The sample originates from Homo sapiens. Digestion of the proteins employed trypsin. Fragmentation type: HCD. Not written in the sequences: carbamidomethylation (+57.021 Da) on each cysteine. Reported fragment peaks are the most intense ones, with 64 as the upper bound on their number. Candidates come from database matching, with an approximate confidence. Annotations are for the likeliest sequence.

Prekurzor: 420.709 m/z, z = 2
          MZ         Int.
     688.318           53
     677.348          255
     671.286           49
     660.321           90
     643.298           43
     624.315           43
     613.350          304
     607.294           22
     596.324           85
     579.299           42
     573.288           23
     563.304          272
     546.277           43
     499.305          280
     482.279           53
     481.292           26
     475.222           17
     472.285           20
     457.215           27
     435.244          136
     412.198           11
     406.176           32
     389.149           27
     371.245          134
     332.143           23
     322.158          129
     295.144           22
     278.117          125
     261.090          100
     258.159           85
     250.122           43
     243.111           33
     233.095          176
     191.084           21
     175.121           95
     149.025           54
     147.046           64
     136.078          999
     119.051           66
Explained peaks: immonium Y = 136.078; y1 = 175.121; internal-NQ = 243.111; a2 = 250.122; y2-CH4SO = 258.159; b2-NH3 = 261.090; b2 = 278.117; y2 = 322.158; y3-CH4SO = 371.245; b3-NH3 = 389.149; b3 = 406.176; p-NH3(2+) = 412.198; y3 = 435.244; y4-CH4SO = 499.305; y4-NH3 = 546.277; y4 = 563.304; y5-CH4SO = 613.350; y5-NH3 = 660.321; y5 = 677.348
Candidate peptides: {"YNQLM[+15.9949]R": "99%"}
Modified residues: oxidation on M5
Chemical formula: C35H57N11O11S
Explained intensity: 77%
Bond coverage: 5 of 5
Residues whose order the peaks leave open: none